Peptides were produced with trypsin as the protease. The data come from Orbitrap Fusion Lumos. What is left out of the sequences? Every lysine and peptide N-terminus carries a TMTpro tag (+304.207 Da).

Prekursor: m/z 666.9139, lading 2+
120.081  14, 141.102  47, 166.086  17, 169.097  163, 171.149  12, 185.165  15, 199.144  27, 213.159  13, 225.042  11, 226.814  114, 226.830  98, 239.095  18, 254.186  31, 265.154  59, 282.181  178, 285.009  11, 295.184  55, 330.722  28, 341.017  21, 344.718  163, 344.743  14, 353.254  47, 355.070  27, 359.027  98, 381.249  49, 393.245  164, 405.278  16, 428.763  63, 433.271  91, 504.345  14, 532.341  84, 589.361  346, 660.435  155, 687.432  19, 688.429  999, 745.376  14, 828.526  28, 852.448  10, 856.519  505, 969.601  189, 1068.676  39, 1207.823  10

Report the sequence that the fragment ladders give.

A neutral mass of 1331.813 Da follows from the precursor at m/z 666.9139 with charge 2+.

b series from the N-terminal end, starting value H+ (1.007):
b1 433.271: +432.264 = Q with the terminal +304.21
b2 532.341: +99.070 = V
b3 589.361: +57.020 = G
b4 688.429: +99.068 = V
b6 856.519: +168.090 = a gap (could be A + P, in either order)
b7 969.601: +113.082 = L/I
b8 1068.676: +99.075 = V
MH+ less water exceeds the last b ion by 246.13, corresponding to a gap (could be F + V, in either order)

From these steps alone: QVGV(168.090 Da)LV(246.13 Da). L is written for L/I.

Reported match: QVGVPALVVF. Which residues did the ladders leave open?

PA accounts for the 168.090 gap (calc. 168.090).
VF accounts for the 246.13 gap (calc. 246.137).
Calculated mass 1331.814 Da; observed 1331.813 Da.

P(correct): 0.99
Ion assignments: 120.081 (F immonium), 141.102 (int(PA-CO)), 166.086 (y1), 169.097 (int(PA)), 171.149 (int(VV-CO)), 185.165 (int(LV-CO)), 199.144 (int(VV)), 213.159 (int(LV)), 265.154 (y2), 282.181 (int(PAL)), 381.249 (int(VPAL)), 405.278 (a1), 433.271 (b1), 504.345 (a2), 532.341 (b2), 589.361 (b3), 660.435 (a4), 688.429 (b4), 828.526 (a6), 856.519 (b6), 969.601 (b7), 1068.676 (b8)